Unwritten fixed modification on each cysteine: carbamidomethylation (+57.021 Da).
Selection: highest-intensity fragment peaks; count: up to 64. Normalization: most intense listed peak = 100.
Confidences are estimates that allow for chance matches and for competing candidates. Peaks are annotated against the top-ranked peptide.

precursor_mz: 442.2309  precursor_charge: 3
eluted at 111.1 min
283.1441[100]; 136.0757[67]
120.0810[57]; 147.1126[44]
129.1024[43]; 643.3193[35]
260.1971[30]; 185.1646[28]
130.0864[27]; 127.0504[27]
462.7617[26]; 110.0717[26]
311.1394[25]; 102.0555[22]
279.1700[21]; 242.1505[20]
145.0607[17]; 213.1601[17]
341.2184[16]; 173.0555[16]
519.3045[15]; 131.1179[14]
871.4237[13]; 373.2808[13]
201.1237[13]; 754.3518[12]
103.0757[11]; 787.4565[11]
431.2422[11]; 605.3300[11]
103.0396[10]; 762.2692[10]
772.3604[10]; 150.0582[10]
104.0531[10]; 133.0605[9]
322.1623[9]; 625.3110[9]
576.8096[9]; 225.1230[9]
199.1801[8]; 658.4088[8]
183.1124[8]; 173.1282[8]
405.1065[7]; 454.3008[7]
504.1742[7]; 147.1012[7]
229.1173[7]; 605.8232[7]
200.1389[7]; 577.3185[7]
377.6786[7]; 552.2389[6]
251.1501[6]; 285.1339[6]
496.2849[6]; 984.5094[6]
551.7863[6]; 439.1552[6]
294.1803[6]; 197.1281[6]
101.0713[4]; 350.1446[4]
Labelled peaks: [(147.1126, "y1 +K"), (260.1971, "y2 +L"), (373.2808, "y3 +I"), (658.4088, "y6 +GDI"), (787.4565, "y7 +E"), (462.7617, "y8^2+ +H"), (519.3045, "y9^2+ +L"), (605.3300, "y11^2+ +GN(deam)"), (173.0555, "b2 +DG"), (129.1024, "y1-H2O"), (130.0864, "y1-NH3"), (145.0607, "a2"), (439.1552, "HEGD internal"), (102.0555, "imm. E"), (110.0717, "imm. H")]
Likeliest peptide: DGN(deam)LHEGDIILK (very high, 99%)
Modifications: deamidation on N3; Monoisotopic mass: 1323.6670 Da; Matched intensity: 30%; Precursor neutral mass: 1323.671 Da; Residues whose order the peaks leave open: G7-I9

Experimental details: Sampled organism(s): Homo sapiens. The sample: material: colorectal tissue, microdissected cells (FFPE); clinical group: adenoma. Proteolysis: trypsin. Method used for fragmentation: HCD.